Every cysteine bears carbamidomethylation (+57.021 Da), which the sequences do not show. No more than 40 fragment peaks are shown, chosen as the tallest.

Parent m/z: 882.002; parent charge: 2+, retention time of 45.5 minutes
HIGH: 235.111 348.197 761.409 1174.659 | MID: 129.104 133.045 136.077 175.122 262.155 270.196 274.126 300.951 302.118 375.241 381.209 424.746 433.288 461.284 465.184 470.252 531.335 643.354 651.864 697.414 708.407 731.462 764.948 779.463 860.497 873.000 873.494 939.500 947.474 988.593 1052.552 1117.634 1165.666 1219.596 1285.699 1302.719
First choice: YALLQGEKETVATAIR [99%]
Modified residues: none; Chemical formula: C78H131N21O25; Calculated monoisotopic mass: 1761.9625 Da; Share of listed intensity explained: 60%; Bond coverage: 9 of 15; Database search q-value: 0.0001; Stretches of unproven order: Y1-A2, E9-V11, A12-I15
Identified fragments: {"Y immonium": 136.077, "y1": 175.122, "b2": 235.111, "y2-H2O": 270.196, "b3": 348.197, "a4": 433.288, "b4": 461.284, "y5": 531.335, "b12-H2O++": 643.354, "y12++": 651.864, "y13++": 708.407, "y14++": 764.948, "y8": 860.497, "p-H2O++": 873.000, "p-NH3++": 873.494, "y9": 988.593, "y10": 1117.634, "y11": 1174.659, "b12-H2O": 1285.699, "y12": 1302.719}

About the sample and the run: Conditions of this sample: material: bacterial cells; medium: meat simulation medium; time: exponential growth phase. Proteolysis was carried out with trypsin. MS/MS on Q Exactive HF-X, fragmentation by HCD.